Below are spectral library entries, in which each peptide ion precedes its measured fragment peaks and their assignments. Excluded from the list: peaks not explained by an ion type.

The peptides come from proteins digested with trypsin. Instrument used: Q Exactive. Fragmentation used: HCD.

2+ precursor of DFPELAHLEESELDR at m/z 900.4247
175.119,0.629 y1
235.108,0.146 a2
564.271,0.154 y9 2+
673.318,0.157 b6
748.343,0.136 y6
769.376,1.000 y13 2+
842.913,0.247 y14 2+
877.387,0.223 y7
891.425,0.145 precursor-H2O 2+
891.922,0.176 precursor-NH3 2+
990.475,0.260 y8
1127.533,0.485 y9
1198.572,0.319 y10
Est. probability: 99%

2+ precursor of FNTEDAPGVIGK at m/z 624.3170
120.081,1.000 Imm-F
129.102,0.359 y1-H2O
130.086,0.121 y1-NH3
147.113,0.248 y1
186.123,0.079 y2-H2O
204.134,0.355 y2
216.097,0.082 int. NT
234.124,0.096 a2
245.093,0.181 b2-NH3
254.148,0.086 int. PGV
262.118,0.543 b2
317.218,0.289 y3
363.165,0.096 b3
484.754,0.079 y10-H2O 2+
541.778,0.150 y11-H2O 2+
542.272,0.100 y11-NH3 2+
570.361,0.543 y6
641.398,0.240 y7
756.425,0.373 y8
885.467,0.225 y9
986.515,0.402 y10
Est. probability: 99%

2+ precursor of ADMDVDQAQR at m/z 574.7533
104.053,0.801 Imm-M
159.076,0.195 a2
175.119,0.229 y1
187.071,0.352 b2
219.080,0.144 int. DM-CO
247.074,0.342 int. DM
300.102,0.075 b3-H2O
303.177,0.128 y2
318.111,0.059 b3
346.144,0.051 int. MDV
362.101,0.133 int. DMD
374.214,0.212 y3
415.126,0.087 b4-H2O
433.137,0.260 b4
461.168,0.047 int. DMDV
481.721,0.073 y8 2+
485.245,0.058 y4-NH3
502.273,0.331 y4
504.211,0.050 a5
532.205,0.059 b5
600.269,0.054 y5-NH3
617.300,1.000 y5
716.368,0.579 y6
814.372,0.044 y7-NH3
831.394,0.739 y7
962.434,0.240 y8
Est. probability: 99%